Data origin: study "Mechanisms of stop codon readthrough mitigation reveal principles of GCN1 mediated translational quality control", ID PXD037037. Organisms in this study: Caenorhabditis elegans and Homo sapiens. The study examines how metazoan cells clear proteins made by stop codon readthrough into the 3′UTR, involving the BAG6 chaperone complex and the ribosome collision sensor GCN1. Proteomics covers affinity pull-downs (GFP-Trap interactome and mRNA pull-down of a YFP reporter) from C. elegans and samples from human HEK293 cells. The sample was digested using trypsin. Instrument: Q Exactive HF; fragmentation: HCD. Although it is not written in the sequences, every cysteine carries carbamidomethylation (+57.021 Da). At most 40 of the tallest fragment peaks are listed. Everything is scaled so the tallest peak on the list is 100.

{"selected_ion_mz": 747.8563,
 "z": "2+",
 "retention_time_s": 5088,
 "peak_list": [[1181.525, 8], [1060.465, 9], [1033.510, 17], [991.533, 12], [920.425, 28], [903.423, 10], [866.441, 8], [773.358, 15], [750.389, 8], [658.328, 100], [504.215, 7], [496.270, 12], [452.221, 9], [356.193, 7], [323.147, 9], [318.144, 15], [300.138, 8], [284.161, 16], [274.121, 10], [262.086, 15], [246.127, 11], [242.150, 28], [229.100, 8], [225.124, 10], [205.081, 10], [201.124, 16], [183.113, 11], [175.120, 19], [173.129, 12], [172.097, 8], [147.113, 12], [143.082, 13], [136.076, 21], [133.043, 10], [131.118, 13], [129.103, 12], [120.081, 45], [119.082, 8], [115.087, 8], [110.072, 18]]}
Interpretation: VTTCLFDPNGTGGR (prob. 90%)
Mods: only the fixed ones
Molecular formula: C62H99N19O22S
Calculated monoisotopic mass: 1493.6933 Da
Mass error: +3.2 ppm
Intensity explained: 53%
Protein match: Non-lysosomal glucosylceramidase (CELE_R08F11.1, O01893)
Protein positions: 275-288
Species: Caenorhabditis elegans
Matched peaks: y7 658.328 | immonium F 120.081 | y9 920.425 | y1 175.120 | y10 1033.510 | b2 201.124 | b3-H2O 284.161 | internal TC 262.086 | y8 773.358 | a2 173.129 | internal CL-CO 246.127 | b2-H2O 183.113 | internal CL 274.121 | immonium C(cam) 133.043